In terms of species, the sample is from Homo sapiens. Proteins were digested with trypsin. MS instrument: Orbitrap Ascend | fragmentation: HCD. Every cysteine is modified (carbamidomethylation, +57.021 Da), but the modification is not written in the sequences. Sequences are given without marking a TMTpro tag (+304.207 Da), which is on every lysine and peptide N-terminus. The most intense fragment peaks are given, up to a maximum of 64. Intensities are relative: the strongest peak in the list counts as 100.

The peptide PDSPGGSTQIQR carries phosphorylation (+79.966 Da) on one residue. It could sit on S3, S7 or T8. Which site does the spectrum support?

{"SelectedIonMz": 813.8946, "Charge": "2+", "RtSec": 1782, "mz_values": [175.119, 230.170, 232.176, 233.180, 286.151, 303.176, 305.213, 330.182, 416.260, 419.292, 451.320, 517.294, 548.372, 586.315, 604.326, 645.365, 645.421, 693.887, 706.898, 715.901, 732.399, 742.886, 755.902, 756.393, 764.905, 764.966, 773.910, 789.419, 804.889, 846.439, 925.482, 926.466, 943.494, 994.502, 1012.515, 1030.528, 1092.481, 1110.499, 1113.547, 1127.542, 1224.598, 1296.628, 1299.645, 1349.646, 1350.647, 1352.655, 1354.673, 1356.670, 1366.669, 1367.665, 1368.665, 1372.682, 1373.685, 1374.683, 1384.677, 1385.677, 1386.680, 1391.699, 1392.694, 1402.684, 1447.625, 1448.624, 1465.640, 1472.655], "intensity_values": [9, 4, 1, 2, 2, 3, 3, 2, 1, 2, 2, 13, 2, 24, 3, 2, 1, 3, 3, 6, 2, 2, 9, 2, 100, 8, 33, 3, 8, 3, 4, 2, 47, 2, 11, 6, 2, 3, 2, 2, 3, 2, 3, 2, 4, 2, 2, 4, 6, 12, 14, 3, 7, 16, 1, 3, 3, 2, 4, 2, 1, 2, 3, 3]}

Result: site S3, PDS(ph)PGGSTQIQR. y7 at 789.419, y8 at 846.439 and y9 at 943.494 can be explained by S3 but not by S7. y7 at 789.419, y8 at 846.439 and y9 at 943.494: consistent with S3, not with T8.

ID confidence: almost certain, 99%
Peak annotations: y1 +R 175.119; y2 +Q 303.176; y3 +I 416.260; y5 +TQ 645.365; y6 +S 732.399; y7 +G 789.419; y8 +G 846.439; y9 +P 943.494; y10 +S(ph) 1110.499; b2 +PD 517.294; y2-NH3 286.151; y9-H2O 925.482; y9-NH3 926.466; y10-H3PO4 1012.515; y10-H2O 1092.481; y11-H3PO4 1127.542; b3-H3PO4 586.315; b9-H3PO4 1113.547; p-H3PO4++ 764.905; p-H2O++ 804.889; whole tag 305.213